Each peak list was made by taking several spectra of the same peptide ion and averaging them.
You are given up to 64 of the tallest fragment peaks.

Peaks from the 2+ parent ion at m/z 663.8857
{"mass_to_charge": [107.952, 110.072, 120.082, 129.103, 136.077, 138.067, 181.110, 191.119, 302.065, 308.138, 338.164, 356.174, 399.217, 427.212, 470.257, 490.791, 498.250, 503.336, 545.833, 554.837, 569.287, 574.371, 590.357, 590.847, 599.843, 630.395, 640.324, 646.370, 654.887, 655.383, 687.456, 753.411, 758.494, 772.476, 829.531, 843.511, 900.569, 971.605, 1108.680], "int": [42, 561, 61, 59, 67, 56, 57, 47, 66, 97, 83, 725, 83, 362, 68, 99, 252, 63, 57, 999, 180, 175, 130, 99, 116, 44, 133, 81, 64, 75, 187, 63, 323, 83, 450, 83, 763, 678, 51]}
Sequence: FAHAAAAIAVTRK
Conf.: 99%
Monoisotopic mass: 1325.7568 Da | Bond coverage: 9 of 12 | From protein: Ribokinase (rbsK, P0A9J6) | Residues whose order the peaks leave open: V10-K13
Peak assignments:
503.336: y_4
574.371: y_5
687.456: y_6
758.494: y_7
829.531: y_8
900.569: y_9
971.605: y_10
554.837: y_11(2+)
590.357: y_12(2+)
356.174: b_3
427.212: b_4
498.250: b_5
569.287: b_6
640.324: b_7
753.411: b_8
129.103: y_1-H2O
545.833: y_11-H2O(2+)
338.164: b_3-H2O
191.119: a_2
399.217: a_4
470.257: a_5
654.887: precursor-H2O(2+)
655.383: precursor-NH3(2+)
110.072: imm H
120.082: imm F

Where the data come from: Derived from Escherichia coli. Fragmentation type: HCD.